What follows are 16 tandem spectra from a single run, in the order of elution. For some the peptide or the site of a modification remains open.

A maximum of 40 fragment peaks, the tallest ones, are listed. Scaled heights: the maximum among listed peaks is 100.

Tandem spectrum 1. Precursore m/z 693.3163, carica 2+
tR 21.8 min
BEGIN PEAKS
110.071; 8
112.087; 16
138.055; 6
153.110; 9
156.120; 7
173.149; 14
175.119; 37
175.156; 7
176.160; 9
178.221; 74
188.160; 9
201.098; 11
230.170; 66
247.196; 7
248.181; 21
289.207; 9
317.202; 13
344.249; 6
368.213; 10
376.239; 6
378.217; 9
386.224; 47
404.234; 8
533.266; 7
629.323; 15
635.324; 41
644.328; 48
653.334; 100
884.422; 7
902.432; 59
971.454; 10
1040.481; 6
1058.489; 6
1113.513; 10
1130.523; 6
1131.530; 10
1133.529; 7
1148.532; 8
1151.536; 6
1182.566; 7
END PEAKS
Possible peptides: {"[+229.1629]-SS[+79.9663]PSGQGATER": "85%", "anything else": "15%"}
Chemical formula: C49[13C]4H90N16[15N]O24P | Calculated mass: 1384.6187 Da | Explained intensity: 42% | Bond coverage: 4 of 10 | Protein's organism: Mus musculus
Peak assignments: y1 +R (175.119); y5 (533.266); y9 (902.432); b1 +[+229.1629]-S (317.202); y9-H2O (884.422); y10-H3PO4 (971.454); b2-H3PO4 (386.224); a1 (289.207); precursor-H3PO4 2+ (644.328); imm. R-NH3 (112.087); cleaved tag (230.170)

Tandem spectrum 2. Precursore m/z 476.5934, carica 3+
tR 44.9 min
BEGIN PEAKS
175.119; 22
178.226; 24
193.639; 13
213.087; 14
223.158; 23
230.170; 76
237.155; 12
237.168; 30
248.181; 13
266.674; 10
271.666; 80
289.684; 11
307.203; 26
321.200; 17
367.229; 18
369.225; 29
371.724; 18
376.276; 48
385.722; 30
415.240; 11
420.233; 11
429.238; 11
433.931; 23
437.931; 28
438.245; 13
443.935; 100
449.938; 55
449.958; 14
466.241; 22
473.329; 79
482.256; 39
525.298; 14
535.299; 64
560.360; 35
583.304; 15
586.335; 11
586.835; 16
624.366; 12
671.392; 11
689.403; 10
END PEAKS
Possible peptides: {"[+229.1629]-RSS[+79.9663]VESPK[+229.1629]": "90%", "[+229.1629]-RS[+79.9663]SVESPK[+229.1629]": "5%"}
Localization is not certain.
Chemical formula: C52[13C]8H105N14[15N]2O21P | Calculated mass: 1426.7587 Da | Explained intensity: 50% | Bond coverage: 6 of 7 | Protein's organism: Mus musculus
Peak assignments (best match): y1 +K[+229.1629] (376.276); y2 +P (473.329); y2 2+ (237.168); y3 +S (560.360); y4 +E (689.403); b1 2+ +[+229.1629]-R (193.639); b2 2+ +S (237.155); y4-H2O (671.392); b3-H3PO4 2+ (271.666); b4-H3PO4 2+ (321.200); b5-H3PO4 2+ (385.722); b6-H3PO4 2+ (429.238); precursor-H3PO4 3+ (443.935); cleaved tag (230.170)

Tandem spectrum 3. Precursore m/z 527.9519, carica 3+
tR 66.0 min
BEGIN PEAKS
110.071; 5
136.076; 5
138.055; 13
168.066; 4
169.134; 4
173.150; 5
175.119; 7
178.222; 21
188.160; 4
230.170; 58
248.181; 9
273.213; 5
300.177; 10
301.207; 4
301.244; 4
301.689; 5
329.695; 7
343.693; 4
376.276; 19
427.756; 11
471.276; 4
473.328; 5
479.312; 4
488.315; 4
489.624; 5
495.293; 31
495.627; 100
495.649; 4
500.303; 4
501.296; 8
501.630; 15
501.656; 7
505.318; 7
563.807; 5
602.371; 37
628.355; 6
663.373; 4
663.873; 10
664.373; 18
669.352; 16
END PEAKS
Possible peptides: {"[+229.1629]-S[+79.9663]GSRSPVPEK[+229.1629]": "50%", "[+229.1629]-SGSRS[+79.9663]PVPEK[+229.1629]": "25%", "[+229.1629]-SGS[+79.9663]RSPVPEK[+229.1629]": "20%"}
Localization is not certain.
Protein's organism: Mus musculus
Peak assignments (best match): y1 +K[+229.1629] (376.276); y2 +E (505.318); y3 +P (602.371); y3 2+ (301.689); b4-H3PO4 2+ (300.177); b5-H3PO4 2+ (343.693); precursor-H3PO4 3+ (495.293); cleaved tag (230.170)

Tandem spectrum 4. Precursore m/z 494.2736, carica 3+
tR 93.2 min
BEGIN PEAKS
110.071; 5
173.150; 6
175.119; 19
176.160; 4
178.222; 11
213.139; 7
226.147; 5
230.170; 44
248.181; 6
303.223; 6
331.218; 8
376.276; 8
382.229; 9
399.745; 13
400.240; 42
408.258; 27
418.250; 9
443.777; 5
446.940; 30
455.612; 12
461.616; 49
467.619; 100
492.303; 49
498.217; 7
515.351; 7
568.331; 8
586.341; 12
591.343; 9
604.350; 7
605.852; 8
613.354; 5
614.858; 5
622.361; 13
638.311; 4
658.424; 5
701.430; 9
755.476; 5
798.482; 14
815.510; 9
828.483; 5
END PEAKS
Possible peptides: {"[+229.1629]-TS[+79.9663]PAPWK[+229.1629]R": "98%"}
Chemical formula: C59[13C]8H108N15[15N]2O18P | Calculated mass: 1479.8005 Da | Explained intensity: 52% | Bond coverage: 5 of 7 | Protein's organism: Mus musculus
Peak assignments: y1 +R (175.119); y4 +PWK[+229.1629] (815.510); y4 2+ (408.258); y5 2+ +A (443.777); y6 2+ +P (492.303); b1 +[+229.1629]-T (331.218); b2 +S[+79.9663] (498.217); y2-NH3 (515.351); y3-NH3 (701.430); y4-NH3 (798.482); y4-NH3 2+ (399.745); b2-H3PO4 (400.240); b4-H3PO4 (568.331); a1 (303.223); precursor-H3PO4 3+ (461.616); cleaved tag (230.170)

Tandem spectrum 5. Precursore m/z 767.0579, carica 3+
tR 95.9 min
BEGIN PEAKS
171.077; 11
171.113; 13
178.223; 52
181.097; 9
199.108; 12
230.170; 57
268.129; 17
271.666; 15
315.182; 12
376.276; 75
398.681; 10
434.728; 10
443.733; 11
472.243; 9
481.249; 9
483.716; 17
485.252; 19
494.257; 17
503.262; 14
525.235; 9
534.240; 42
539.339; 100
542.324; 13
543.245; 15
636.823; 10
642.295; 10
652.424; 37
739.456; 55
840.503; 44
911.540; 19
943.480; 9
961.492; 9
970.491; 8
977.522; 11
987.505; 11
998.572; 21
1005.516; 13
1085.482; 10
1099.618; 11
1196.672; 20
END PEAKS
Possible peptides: {"[+229.1629]-RSS[+79.9663]SSSTTPTSATSLYK[+229.1629]": "60%", "[+229.1629]-RS[+79.9663]SSSSTTPTSATSLYK[+229.1629]": "35%"}
Localization is not certain.
Protein's organism: Mus musculus
Peak assignments (best match): y1 +K[+229.1629] (376.276); y2 +Y (539.339); y3 +L (652.424); y4 +S (739.456); y5 +T (840.503); y6 +A (911.540); y7 +S (998.572); y8 +T (1099.618); y9 +P (1196.672); b3-H3PO4 (542.324); b3-H3PO4 2+ (271.666); b4-H3PO4 2+ (315.182); b5-H2O 2+ (398.681); b8-H3PO4 (1005.516); b8-H2O (1085.482); b8-H3PO4 2+ (503.262); b8-H2O 2+ (543.245); b10-H2O 2+ (642.295); internal TP-CO (171.113); internal TP-H2O (181.097); internal TP (199.108); cleaved tag (230.170)

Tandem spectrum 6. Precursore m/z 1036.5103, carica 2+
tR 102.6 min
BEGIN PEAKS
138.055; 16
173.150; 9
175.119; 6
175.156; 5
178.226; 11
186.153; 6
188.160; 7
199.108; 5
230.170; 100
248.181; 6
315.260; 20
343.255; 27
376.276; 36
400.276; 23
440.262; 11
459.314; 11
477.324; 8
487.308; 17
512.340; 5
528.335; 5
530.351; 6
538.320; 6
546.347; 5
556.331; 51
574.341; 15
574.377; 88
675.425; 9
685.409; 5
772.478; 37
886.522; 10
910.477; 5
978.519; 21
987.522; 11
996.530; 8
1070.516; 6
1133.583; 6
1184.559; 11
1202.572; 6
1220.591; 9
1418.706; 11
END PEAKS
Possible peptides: {"[+229.1629]-LGSSPTS[+79.9663]SC[+57.0215]NPTPTK[+229.1629]": "40%", "[+229.1629]-LGSSPT[+79.9663]SSC[+57.0215]NPTPTK[+229.1629]": "30%", "[+229.1629]-LGSS[+79.9663]PTSSC[+57.0215]NPTPTK[+229.1629]": "25%"}
Localization is not certain.
Protein's organism: Mus musculus
Peak assignments (best match): y1 +K[+229.1629] (376.276); y2 +T (477.324); y3 +P (574.377); y4 +T (675.425); y5 +P (772.478); y6 +N (886.522); y8 +SC[+57.0215] (1133.583); b1 +[+229.1629]-L (343.255); b2 +G (400.276); b3 +S (487.308); b4 +S (574.341); b4-H2O (556.331); b10-H3PO4 (1202.572); a1 (315.260); a3 (459.314); a4 (546.347); precursor-H3PO4 2+ (987.522); internal PT (199.108); cleaved tag (230.170)

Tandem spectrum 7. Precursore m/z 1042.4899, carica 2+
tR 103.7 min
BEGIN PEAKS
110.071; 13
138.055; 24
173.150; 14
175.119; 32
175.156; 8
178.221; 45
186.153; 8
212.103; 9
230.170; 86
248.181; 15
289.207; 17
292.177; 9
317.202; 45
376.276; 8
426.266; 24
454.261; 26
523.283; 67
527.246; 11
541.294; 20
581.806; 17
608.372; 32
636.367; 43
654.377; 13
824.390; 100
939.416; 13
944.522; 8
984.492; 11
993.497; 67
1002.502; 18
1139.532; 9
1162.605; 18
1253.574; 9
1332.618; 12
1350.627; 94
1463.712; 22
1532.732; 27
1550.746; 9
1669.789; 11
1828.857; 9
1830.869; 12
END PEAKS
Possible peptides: {"[+229.1629]-SHS[+79.9663]LPNSLDYAQASER": "99%"}
Chemical formula: C82[13C]4H136N24[15N]O33P | Calculated mass: 2082.9575 Da | Explained intensity: 75% | Bond coverage: 9 of 15 | Protein's organism: Mus musculus
Peak assignments: y1 +R (175.119); y7 (824.390); y8 +D (939.416); y10 +SL (1139.532); y11 +N (1253.574); y12 +P (1350.627); y13 +L (1463.712); b1 +[+229.1629]-S (317.202); b2 +H (454.261); y12-H2O (1332.618); y14-H3PO4 (1532.732); y15-H3PO4 (1669.789); b3-H3PO4 (523.283); b4-H3PO4 (636.367); b9-H3PO4 (1162.605); b9-H3PO4 2+ (581.806); a1 (289.207); a2 (426.266); precursor-H3PO4 2+ (993.497); internal PN (212.103); internal PNSLD (527.246); imm. H (110.071); cleaved tag (230.170)

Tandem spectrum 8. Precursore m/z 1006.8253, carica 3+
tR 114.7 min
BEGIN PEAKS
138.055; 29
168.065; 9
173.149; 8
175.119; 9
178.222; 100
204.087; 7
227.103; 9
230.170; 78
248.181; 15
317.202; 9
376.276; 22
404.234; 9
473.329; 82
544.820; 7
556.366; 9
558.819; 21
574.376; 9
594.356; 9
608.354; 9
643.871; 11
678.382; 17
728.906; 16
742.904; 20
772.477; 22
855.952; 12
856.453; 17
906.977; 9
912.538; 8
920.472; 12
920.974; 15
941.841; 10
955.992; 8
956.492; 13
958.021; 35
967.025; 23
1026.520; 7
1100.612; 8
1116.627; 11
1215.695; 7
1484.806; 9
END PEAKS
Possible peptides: {"[+229.1629]-SSPK[+229.1629]EEVAS[+79.9663]EPEEAAS[+79.9663]PTTPK[+229.1629]": "99%"}
Chemical formula: C115[13C]12H209N26[15N]3O50P2 | Calculated mass: 3017.4492 Da | Explained intensity: 59% | Bond coverage: 9 of 20 | Protein's organism: Mus musculus
Peak assignments: y1 +K[+229.1629] (376.276); y2 +P (473.329); y3 +T (574.376); y5 +PT (772.477); b1 +[+229.1629]-S (317.202); b2 +S (404.234); b6 (1116.627); b6 2+ (558.819); b7 +V (1215.695); b7 2+ (608.354); b8 2+ +A (643.871); y3-H2O (556.366); y7-H3PO4 (912.538); b9-H3PO4 2+ (678.382); b10-H3PO4 (1484.806); b10-H3PO4 2+ (742.904); b12-H3PO4 2+ (855.952); b13-H3PO4 2+ (920.472); b14-H3PO4 2+ (955.992); internal EP (227.103); cleaved tag (230.170); b12-H3PO4 2+ 13C (856.453); b13-H3PO4 2+ 13C (920.974); b14-H3PO4 2+ 13C (956.492)

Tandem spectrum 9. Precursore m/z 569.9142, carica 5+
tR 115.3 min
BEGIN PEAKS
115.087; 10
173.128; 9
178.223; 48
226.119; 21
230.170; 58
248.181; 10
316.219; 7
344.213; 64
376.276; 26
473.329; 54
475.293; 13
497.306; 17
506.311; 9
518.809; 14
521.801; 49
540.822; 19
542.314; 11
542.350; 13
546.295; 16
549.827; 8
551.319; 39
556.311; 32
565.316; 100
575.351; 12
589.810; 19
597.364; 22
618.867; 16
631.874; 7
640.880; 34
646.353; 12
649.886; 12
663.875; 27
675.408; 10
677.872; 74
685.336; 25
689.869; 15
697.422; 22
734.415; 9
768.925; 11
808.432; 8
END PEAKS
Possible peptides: {"[+229.1629]-NPEDK[+229.1629]SPQLSLSPRPTS[+79.9663]PK[+229.1629]": "95%"}
Chemical formula: C113[13C]12H209N29[15N]3O40P | Calculated mass: 2844.5355 Da | Explained intensity: 74% | Bond coverage: 11 of 18 | Protein's organism: Mus musculus
Peak assignments: y1 +K[+229.1629] (376.276); y2 +P (473.329); y7 2+ (546.295); y8 2+ +S (589.810); y9 2+ +L (646.353); y10 2+ +S (689.869); b1 +[+229.1629]-N (344.213); b4 +PED (685.336); b5 2+ +K[+229.1629] (521.801); b6 2+ +S (565.316); b8 2+ +PQ (677.872); b9 2+ +L (734.415); y3-H3PO4 (542.350); y7-H3PO4 2+ (497.306); y8-H3PO4 2+ (540.822); y9-H3PO4 2+ (597.364); y10-H3PO4 2+ (640.880); y11-H3PO4 2+ (697.422); b6-H2O 2+ (556.311); b10-H2O 2+ (768.925); a1 (316.219); a3 (542.314); internal PQ (226.119); cleaved tag (230.170)

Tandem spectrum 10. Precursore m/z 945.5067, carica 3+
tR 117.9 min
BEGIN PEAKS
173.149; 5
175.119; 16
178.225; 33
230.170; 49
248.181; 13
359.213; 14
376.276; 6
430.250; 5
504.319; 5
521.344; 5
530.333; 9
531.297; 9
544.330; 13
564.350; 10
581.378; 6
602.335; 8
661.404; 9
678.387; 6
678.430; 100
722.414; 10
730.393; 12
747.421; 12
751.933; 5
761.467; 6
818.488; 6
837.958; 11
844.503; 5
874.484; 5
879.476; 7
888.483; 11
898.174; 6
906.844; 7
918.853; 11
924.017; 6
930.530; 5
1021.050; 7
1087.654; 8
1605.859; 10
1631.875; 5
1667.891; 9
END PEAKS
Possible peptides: {"[+229.1629]-EATAQK[+229.1629]PTASSGSTVTT[+79.9663]PPPLVR": "90%"}
Chemical formula: C114[13C]8H207N30[15N]2O42P | Calculated mass: 2833.4992 Da | Explained intensity: 64% | Bond coverage: 12 of 22 | Protein's organism: Mus musculus
Peak assignments: y1 +R (175.119); y5 (581.378); y6 +P (678.430); b1 +[+229.1629]-E (359.213); b2 +A (430.250); b3 +T (531.297); b4 +A (602.335); b5 +Q (730.393); b6 +K[+229.1629] (1087.654); b6 2+ (544.330); b10 2+ (722.414); b13 2+ +SGS (837.958); b14 2+ +T (888.483); y5-NH3 (564.350); y6-NH3 (661.404); y7-H3PO4 (761.467); b14-H2O 2+ (879.476); internal PPPLV (504.319); cleaved tag (230.170)

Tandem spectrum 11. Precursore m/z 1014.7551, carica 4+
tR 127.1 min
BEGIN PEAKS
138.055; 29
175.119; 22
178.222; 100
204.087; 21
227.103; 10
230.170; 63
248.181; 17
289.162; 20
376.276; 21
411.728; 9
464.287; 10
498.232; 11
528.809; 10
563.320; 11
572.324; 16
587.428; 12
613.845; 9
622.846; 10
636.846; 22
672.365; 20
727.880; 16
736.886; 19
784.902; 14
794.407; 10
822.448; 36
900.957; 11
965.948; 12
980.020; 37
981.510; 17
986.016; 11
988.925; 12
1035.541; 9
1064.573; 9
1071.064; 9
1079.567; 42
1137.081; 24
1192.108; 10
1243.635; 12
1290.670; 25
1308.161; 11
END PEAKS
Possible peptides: {"[+229.1629]-K[+229.1629]S[+79.9663]PSSESEAENVDAQPQSTVRPEEIPPIPENR": "65%", "[+229.1629]-K[+229.1629]SPSS[+79.9663]ESEAENVDAQPQSTVRPEEIPPIPENR": "15%", "[+229.1629]-K[+229.1629]SPS[+79.9663]SESEAENVDAQPQSTVRPEEIPPIPENR": "10%"}
Localization is not certain.
Protein's organism: Mus musculus
Peak assignments (best match): y1 +R (175.119); y2 +N (289.162); y7 (822.448); y7 2+ (411.728); y9 +EI (1064.573); y11 +PE (1290.670); y17 2+ (980.020); y19 2+ +AQ (1079.567); y20 2+ +D (1137.081); y22 2+ +NV (1243.635); y23 2+ +E (1308.161); b1 +[+229.1629]-K[+229.1629] (587.428); y4-NH3 (498.232); y18-NH3 2+ (1035.541); b5-H3PO4 2+ (464.287); b6-H3PO4 2+ (528.809); b7-H3PO4 2+ (572.324); b8-H3PO4 2+ (636.846); b9-H3PO4 2+ (672.365); b10-H3PO4 2+ (736.886); b13-H3PO4 2+ (900.957); internal PE (227.103); cleaved tag (230.170)

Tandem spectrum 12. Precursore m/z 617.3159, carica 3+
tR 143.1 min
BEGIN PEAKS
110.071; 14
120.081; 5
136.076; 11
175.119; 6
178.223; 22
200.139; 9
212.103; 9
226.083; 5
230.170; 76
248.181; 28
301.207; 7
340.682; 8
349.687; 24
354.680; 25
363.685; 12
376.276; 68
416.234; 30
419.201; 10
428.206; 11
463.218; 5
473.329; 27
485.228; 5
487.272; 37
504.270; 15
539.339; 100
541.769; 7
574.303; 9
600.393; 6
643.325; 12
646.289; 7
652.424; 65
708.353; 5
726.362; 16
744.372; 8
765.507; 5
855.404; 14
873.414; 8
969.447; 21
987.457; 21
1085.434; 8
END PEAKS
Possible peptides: {"[+229.1629]-ADASS[+79.9663]TENILYK[+229.1629]": "75%", "[+229.1629]-ADASST[+79.9663]ENILYK[+229.1629]": "20%"}
Localization is not certain.
Protein's organism: Mus musculus
Peak assignments (best match): y1 +K[+229.1629] (376.276); y2 +Y (539.339); y3 +L (652.424); y4 +I (765.507); b1 +[+229.1629]-A (301.207); b2 +D (416.234); b3 +A (487.272); b4 +S (574.303); b8 (1085.434); b5-H3PO4 (643.325); b6-H3PO4 (744.372); b7-H3PO4 (873.414); b8-H3PO4 (987.457); imm. Y (136.076); cleaved tag (230.170)

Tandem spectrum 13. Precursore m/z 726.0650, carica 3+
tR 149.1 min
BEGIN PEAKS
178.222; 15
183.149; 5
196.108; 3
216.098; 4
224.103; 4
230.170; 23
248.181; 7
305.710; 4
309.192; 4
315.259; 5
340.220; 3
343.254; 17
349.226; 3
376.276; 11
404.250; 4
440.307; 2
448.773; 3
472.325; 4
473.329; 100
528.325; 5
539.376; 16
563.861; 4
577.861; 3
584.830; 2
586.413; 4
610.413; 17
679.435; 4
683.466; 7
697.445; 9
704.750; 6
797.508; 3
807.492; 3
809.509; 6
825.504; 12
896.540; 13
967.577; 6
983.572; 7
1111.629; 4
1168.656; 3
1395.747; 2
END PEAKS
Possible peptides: {"[+229.1629]-LPVASQASQGTGS[+79.9663]PIPK[+229.1629]": "95%"}
Chemical formula: C87[13C]8H161N22[15N]2O31P | Calculated mass: 2175.1706 Da | Explained intensity: 78% | Bond coverage: 14 of 16 | Protein's organism: Mus musculus
Peak assignments: y1 +K[+229.1629] (376.276); y2 +P (473.329); y3 +I (586.413); y4 +P (683.466); b1 +[+229.1629]-L (343.254); b2 +P (440.307); b3 +V (539.376); b4 +A (610.413); b5 +S (697.445); b6 +Q (825.504); b7 +A (896.540); b8 +S (983.572); b9 +Q (1111.629); b10 +G (1168.656); y6-H3PO4 (809.509); y8-H3PO4 (967.577); b5-H2O (679.435); b6-H2O (807.492); b13-H3PO4 (1395.747); a1 (315.259); a6 (797.508); internal SQ (216.098); cleaved tag (230.170)

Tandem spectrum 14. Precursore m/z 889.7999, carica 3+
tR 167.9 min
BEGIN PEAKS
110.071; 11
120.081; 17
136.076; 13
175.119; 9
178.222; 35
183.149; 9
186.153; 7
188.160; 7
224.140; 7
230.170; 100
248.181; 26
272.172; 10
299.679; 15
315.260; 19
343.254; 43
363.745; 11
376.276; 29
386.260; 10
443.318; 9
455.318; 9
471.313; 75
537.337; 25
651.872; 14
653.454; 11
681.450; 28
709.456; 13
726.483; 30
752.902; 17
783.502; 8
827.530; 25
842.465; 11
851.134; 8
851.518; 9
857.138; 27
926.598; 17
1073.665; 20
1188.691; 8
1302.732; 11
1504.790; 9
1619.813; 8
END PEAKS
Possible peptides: {"[+229.1629]-LQPLTS[+79.9663]VDSDNDFVTPK[+229.1629]PR": "70%", "[+229.1629]-LQPLT[+79.9663]SVDSDNDFVTPK[+229.1629]PR": "30%"}
Localization is not certain.
Protein's organism: Mus musculus
Peak assignments (best match): y1 +R (175.119); y2 +P (272.172); y4 +PK[+229.1629] (726.483); y4 2+ (363.745); y5 +T (827.530); y6 +V (926.598); y7 +F (1073.665); y7 2+ (537.337); y8 +D (1188.691); y9 +N (1302.732); y9 2+ (651.872); y11 +SD (1504.790); y11 2+ (752.902); y12 +D (1619.813); b1 +[+229.1629]-L (343.254); b2 +Q (471.313); b4 +PL (681.450); y4-NH3 (709.456); b6-H3PO4 (851.518); a1 (315.260); a2 (443.318); a4 (653.454); precursor-H3PO4 3+ (857.138); internal PK[+229.1629] (455.318); imm. F (120.081); cleaved tag (230.170)

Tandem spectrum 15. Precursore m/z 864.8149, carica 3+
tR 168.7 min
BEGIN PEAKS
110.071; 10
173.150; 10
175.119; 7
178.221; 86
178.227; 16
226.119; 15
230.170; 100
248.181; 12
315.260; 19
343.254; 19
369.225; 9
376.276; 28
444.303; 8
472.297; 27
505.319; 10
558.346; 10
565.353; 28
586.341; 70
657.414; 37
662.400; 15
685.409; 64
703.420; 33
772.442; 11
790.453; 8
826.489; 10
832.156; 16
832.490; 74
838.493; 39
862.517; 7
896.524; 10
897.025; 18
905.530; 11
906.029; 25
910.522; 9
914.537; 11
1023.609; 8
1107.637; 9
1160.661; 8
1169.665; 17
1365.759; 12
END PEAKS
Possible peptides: {"[+229.1629]-LENVPQLNLDK[+229.1629]S[+79.9663]PTEK[+229.1629]": "99%"}
Chemical formula: C103[13C]12H194N24[15N]3O37P | Calculated mass: 2591.4180 Da | Explained intensity: 60% | Bond coverage: 10 of 15 | Protein's organism: Mus musculus
Peak assignments: y1 +K[+229.1629] (376.276); y2 +E (505.319); y4 +PT (703.420); b1 +[+229.1629]-L (343.254); b2 +E (472.297); b3 +N (586.341); b4 +V (685.409); b6 +PQ (910.522); b7 +L (1023.609); b10 +NLD (1365.759); y5-H3PO4 (772.442); y6-H3PO4 2+ (565.353); y12-H3PO4 2+ (905.530); b12-H3PO4 2+ (896.524); a1 (315.260); a2 (444.303); a3 (558.346); a4 (657.414); precursor-H3PO4 3+ (832.156); internal PQ (226.119); cleaved tag (230.170); b12-H3PO4 2+ 13C (897.025)

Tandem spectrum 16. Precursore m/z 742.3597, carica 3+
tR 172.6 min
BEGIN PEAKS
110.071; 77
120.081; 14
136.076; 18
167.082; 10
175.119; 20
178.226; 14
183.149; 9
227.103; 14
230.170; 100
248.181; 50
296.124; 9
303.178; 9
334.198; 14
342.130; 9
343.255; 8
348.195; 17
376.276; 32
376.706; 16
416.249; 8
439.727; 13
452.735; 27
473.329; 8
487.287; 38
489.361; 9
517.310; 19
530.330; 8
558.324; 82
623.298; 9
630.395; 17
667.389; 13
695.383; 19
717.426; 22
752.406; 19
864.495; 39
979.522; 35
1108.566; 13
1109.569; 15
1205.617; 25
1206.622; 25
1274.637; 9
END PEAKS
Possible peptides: {"[+229.1629]-WAAHGTS[+79.9663]PEDFSLTLGAR": "95%", "[+229.1629]-WAAHGT[+79.9663]SPEDFSLTLGAR": "5%"}
Localization is not certain.
Chemical formula: C93[13C]4H147N25[15N]O32P | Calculated mass: 2224.0517 Da | Explained intensity: 75% | Bond coverage: 14 of 17 | Protein's organism: Mus musculus
Peak assignments (best match): y1 +R (175.119); y3 +GA (303.178); y5 +TL (517.310); y6 +L (630.395); y7 +S (717.426); y8 +F (864.495); y9 +D (979.522); y10 +E (1108.566); y11 +P (1205.617); b1 +[+229.1629]-W (416.249); b2 +A (487.287); b3 +A (558.324); b4 +H (695.383); b4 2+ (348.195); b5 +G (752.406); b5 2+ (376.706); y12-H3PO4 (1274.637); a3 (530.330); a4 (667.389); internal PE (227.103); internal PED (342.130); imm. H (110.071); imm. F (120.081); cleaved tag (230.170); y10 13C (1109.569); y11 13C (1206.622)

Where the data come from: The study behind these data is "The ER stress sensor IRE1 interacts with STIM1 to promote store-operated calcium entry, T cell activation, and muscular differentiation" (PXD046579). Species of origin: Mus musculus. Lysis, trypsin digestion, TMT labelling, pooling, Fe-NTA phosphopeptide enrichment; nanoLC C18 180 min gradient on Orbitrap Fusion Lumos, DDA with HCD MS2 in Orbitrap. Sample details: strain: mouse embryonic fibroblasts; material: cells; medium: 25 mM glucose medium; extract: Fe-NTA phosphopeptide enrichment; mixed genotypes: IRE1 knockout and IRE1 knockout with IRE1-HA re-expression. The proteins underwent trypsin digestion. The peptide ions were fragmented by HCD; the mass spectrometer was Orbitrap Fusion Lumos.